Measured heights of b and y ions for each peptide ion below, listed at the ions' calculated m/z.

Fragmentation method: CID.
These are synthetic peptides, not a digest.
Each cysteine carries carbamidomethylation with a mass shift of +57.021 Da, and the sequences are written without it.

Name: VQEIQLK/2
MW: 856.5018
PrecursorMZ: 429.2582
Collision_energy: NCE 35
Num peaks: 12
147.113 2 y1
228.134 35 b2
260.197 6 y2
357.177 9 b3
379.724 11 y6^2
388.255 7 y3
470.261 3 b4
501.340 13 y4
598.320 5 b5
630.382 100 y5
711.404 6 b6
758.441 7 y6

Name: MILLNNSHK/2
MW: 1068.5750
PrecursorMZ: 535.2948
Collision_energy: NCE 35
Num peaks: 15
245.132 30 b2
284.172 2 y2
356.690 1 y6^2
358.216 23 b3
371.204 3 y3
413.233 54 y7^2
469.775 13 y8^2
471.300 6 b4
485.247 7 y4
599.290 37 y5
699.386 1 b6
712.374 51 y6
825.458 100 y7
923.477 8 b8
938.542 5 y8

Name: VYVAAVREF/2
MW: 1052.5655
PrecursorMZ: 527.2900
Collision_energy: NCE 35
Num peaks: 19
166.086 5 y1
263.139 73 b2
295.129 6 y2
362.207 42 b3
380.229 1 b7^2
396.224 15 y7^2
433.245 25 b4
444.751 7 b8^2
451.230 37 y3
477.756 4 y8^2
504.282 42 b5
550.298 48 y4
603.350 25 b6
621.336 54 y5
692.373 93 y6
759.451 23 b7
791.441 100 y7
888.494 18 b8
954.504 2 y8